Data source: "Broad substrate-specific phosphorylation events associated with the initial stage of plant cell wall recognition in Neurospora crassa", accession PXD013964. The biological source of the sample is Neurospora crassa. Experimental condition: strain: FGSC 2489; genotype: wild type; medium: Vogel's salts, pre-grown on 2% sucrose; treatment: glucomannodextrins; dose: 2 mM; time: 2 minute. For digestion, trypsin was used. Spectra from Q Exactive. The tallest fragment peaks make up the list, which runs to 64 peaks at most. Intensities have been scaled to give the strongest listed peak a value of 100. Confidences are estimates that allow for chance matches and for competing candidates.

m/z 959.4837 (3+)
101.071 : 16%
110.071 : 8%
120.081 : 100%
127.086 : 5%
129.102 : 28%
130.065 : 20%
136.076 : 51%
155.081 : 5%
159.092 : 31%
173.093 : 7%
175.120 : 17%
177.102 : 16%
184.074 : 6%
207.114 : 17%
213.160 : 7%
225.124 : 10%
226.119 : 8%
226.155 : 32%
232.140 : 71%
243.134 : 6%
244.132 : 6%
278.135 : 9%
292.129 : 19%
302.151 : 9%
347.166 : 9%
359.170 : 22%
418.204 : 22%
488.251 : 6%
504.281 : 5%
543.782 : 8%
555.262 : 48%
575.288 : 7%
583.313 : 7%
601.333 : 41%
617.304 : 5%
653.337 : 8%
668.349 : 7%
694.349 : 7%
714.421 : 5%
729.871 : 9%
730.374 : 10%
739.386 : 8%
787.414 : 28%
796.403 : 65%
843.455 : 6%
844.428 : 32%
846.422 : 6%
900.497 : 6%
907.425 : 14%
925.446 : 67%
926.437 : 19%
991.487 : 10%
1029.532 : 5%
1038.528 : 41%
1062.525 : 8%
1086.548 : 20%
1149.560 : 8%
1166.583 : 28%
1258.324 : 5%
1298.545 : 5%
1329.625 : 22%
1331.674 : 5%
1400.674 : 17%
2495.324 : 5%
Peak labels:
m/z 175.120: y1 +R
m/z 232.140: y2 +G
m/z 347.166: y3 +D
m/z 418.204: y4 +A
m/z 555.262: y5 +H
m/z 278.135: y5++
m/z 668.349: y6 +I
m/z 739.386: y7 +A
m/z 796.403: y8 +G
m/z 925.446: y9 +E
m/z 1038.528: y10 +I
m/z 1166.583: y11 +Q
m/z 1400.674: y13 +AY
m/z 846.422: y23+++
m/z 243.134: b2 +(+42.01)-SL
m/z 583.313: b5 +PKD
m/z 730.374: b6 +F
m/z 843.455: b7 +L
m/z 1029.532: b8 +W
m/z 1086.548: b9 +G
m/z 543.782: b9++
m/z 907.425: y9-H2O
m/z 1149.560: y11-NH3
m/z 575.288: y11-NH3++
m/z 225.124: b2-H2O
m/z 694.349: b12-H2O++
m/z 729.871: b13-H2O++
m/z 155.081: int. AT-H2O
m/z 173.093: int. AT
m/z 226.155: int. PK
m/z 292.129: int. YQ
m/z 488.251: int. PKDF
m/z 504.281: int. KDFL
m/z 601.333: int. PKDFL
m/z 787.414: int. PKDFLW
m/z 101.071: immonium Q
m/z 110.071: immonium H
m/z 120.081: immonium F
m/z 136.076: immonium Y
m/z 159.092: immonium W
Match: (+42.01)-SLPKDFLWGFATAAYQIEGAIHADGR - secure
Mods: acetylation on the N-terminus | Chemical formula: C133H194N34O38 | Mass error: -0.0 ppm | Bonds covered: 19 of 25 | From protein: beta-glucosidase (gh1-1, U9W8B8) | Residues: 2-27 | Observed mass: 2875.429 Da | Residues the ladder does not order: S1-L2, K4-D5, F10-A13, A14-Y15